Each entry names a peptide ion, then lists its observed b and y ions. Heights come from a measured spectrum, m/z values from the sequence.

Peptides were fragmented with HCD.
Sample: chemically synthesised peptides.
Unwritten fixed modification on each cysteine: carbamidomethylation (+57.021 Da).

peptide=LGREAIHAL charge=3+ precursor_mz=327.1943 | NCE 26
132.102	7	y1
203.139	12	y2
340.198	9	y3
389.222	6	b7²⁺
405.235	1	y7²⁺
424.741	6	b8²⁺
433.746	100	y8²⁺
453.282	1	y4
527.294	48	b5
640.378	11	b6

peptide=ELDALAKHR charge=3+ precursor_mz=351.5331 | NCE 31
156.593	2	y2²⁺
175.119	35	y1
220.640	6	y3²⁺
256.159	24	y4²⁺
312.178	43	y2
312.701	51	y5²⁺
348.219	38	y6²⁺
405.733	67	y7²⁺
440.273	46	y3
462.275	4	y8²⁺
511.310	100	y4
624.394	24	y5
695.431	3	y6
810.458	2	y7

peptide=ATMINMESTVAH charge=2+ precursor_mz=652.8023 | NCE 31
156.077	52	y1
173.092	25	b2
227.114	38	y2
304.133	25	b3
326.182	14	y3
417.217	8	b4
427.230	13	y4
444.698	2	y8²⁺
501.240	2	y9²⁺
514.262	29	y5
531.260	4	b5
566.760	2	y10²⁺
643.305	39	y6
774.345	38	y7
888.388	100	y8
1001.472	39	y9
1132.513	13	y10

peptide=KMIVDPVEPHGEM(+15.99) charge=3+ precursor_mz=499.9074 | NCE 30
166.053	17	y1
260.143	2	b2
293.618	3	y5²⁺
294.165	3	b5²⁺
342.691	16	b6²⁺
352.117	5	y3
358.139	1	y6²⁺
373.227	11	b3
456.200	19	y8²⁺
472.295	15	b4
489.176	32	y4
586.229	56	y5
587.322	100	b5
666.834	2	b12²⁺
684.375	36	b6
715.272	38	y6
783.443	19	b7
814.340	10	y7
911.393	5	y8
912.486	1	b8

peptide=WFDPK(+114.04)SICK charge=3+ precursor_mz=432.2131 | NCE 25
147.113	14	y1
307.143	14	y2
334.155	6	b2
375.202	2	y5²⁺
420.228	8	y3
423.729	100	y6²⁺
449.182	16	b3
481.242	8	y7²⁺
507.260	48	y4
546.235	8	b4
554.776	7	y8²⁺
749.397	4	y5
846.450	7	y6

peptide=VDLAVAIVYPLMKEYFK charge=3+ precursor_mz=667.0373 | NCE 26
147.113	5	y1
215.103	36	b2
294.181	4	y2
328.187	34	b3
399.224	36	b4
457.245	3	y3
498.292	9	b5
528.283	26	y8²⁺
569.329	6	b6
609.815	27	y9²⁺
659.349	21	y10²⁺
682.413	5	b7
714.382	3	y5
715.891	39	y11²⁺
751.410	100	y12²⁺
800.944	77	y13²⁺
836.463	66	y14²⁺
845.423	4	y6
893.005	52	y15²⁺
950.518	31	y16²⁺
958.507	2	y7
1055.559	56	y8
1218.623	33	y9
1317.691	18	y10
1430.775	3	y11
1501.812	3	y12

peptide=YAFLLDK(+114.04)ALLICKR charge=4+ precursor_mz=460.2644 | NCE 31
175.119	12	y1
232.126	3	y3²⁺
235.108	39	b2
288.668	9	y4²⁺
303.214	6	y2
345.210	15	y5²⁺
372.562	2	y8³⁺
382.176	25	b3
401.752	12	y6²⁺
410.904	4	y9³⁺
437.271	28	y7²⁺
448.599	10	y10³⁺
463.245	51	y3
486.294	12	y11³⁺
495.260	7	b4
535.317	12	y12³⁺
558.340	30	y8²⁺
576.329	51	y4
608.344	2	b5
615.853	63	y9²⁺
672.395	100	y10²⁺
689.413	41	y5
728.937	48	y11²⁺
802.497	25	y6
873.534	20	y7
1115.672	1	y8
1230.699	1	y9